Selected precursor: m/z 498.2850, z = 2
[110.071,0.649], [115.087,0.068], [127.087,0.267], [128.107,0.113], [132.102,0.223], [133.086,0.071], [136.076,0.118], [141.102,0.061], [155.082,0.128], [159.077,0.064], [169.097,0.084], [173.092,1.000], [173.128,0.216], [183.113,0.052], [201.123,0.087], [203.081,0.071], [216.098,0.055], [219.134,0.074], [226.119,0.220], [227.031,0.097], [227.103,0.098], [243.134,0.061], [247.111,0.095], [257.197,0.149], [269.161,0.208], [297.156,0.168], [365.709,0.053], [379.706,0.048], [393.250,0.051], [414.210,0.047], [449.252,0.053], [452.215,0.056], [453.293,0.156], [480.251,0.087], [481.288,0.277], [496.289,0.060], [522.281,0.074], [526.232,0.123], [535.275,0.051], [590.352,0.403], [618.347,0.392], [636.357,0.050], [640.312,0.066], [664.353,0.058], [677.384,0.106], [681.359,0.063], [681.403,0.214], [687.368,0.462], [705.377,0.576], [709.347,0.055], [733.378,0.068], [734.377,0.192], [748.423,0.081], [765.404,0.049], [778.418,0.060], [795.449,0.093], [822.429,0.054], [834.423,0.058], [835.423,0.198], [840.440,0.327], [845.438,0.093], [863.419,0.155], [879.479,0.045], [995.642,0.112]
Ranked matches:
  VTNGKNIHL	99%
PTMs: none
Molecular formula: C43H74N14O13
Mass error: -0.5 ppm
Matched intensity: 22%
Cleavages seen: 5 of 8
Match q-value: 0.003
Protein: Nuclear factor NF-kappa-B p105 subunit (NFKB1, P19838)
Location: 100-108
Measured neutral mass: 994.555 Da
Ions assigned: y1 = 132.10; y2 = 269.16; y4 = 496.29; y6 = 681.40; y7 = 795.45; b2 = 201.12; y7-NH3 = 778.42; b2-H2O = 183.11; b3-H2O = 297.16; a2 = 173.13; NGKN internal = 414.21; imm. H = 110.07

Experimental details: The sample is from Homo sapiens. Enzyme: none (no digestion step). Instrument used: orbitrap.